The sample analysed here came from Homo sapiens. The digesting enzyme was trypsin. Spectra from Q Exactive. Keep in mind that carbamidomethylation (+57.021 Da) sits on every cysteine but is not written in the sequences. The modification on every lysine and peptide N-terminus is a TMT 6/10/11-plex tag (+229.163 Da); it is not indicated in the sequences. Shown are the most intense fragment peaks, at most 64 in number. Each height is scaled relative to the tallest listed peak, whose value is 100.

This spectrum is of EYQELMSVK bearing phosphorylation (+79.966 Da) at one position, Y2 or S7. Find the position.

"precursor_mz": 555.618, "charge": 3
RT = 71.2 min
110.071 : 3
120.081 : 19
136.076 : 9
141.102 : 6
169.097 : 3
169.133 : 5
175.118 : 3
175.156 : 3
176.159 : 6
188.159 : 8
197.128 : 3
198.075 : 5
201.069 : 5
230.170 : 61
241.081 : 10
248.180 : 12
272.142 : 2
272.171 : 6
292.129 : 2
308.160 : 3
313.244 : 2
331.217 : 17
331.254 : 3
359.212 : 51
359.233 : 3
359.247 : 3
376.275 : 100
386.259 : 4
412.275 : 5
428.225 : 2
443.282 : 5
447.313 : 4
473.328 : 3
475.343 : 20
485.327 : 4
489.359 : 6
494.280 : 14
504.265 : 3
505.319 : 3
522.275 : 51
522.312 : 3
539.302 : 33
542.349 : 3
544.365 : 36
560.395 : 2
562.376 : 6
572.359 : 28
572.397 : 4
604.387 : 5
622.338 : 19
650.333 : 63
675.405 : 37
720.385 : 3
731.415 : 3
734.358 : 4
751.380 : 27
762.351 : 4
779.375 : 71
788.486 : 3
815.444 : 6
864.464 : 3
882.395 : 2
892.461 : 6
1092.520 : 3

With the modification on S7 there is a fit to b2 at 522.275, b3 at 650.333 and b4 at 779.375; with it on Y2 there is not. Localized to S7: EYQELMS(ph)VK.

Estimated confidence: firm, 99%
Ions assigned: 136.076 [Imm-Y] | 230.170 [cleaved tag] | 292.129 [internal-YQ] | 331.217 [a1] | 359.212 [b1] | 359.247 [y1-NH3] | 376.275 [y1] | 475.343 [y2] | 494.280 [a2] | 504.265 [b2-H2O] | 522.275 [b2] | 544.365 [y3-H3PO4] | 622.338 [a3] | 650.333 [b3] | 675.405 [y4-H3PO4] | 751.380 [a4] | 762.351 [b4-NH3] | 779.375 [b4] | 788.486 [y5-H3PO4] | 864.464 [a5] | 892.461 [b5] | 1092.520 [b7-H3PO4]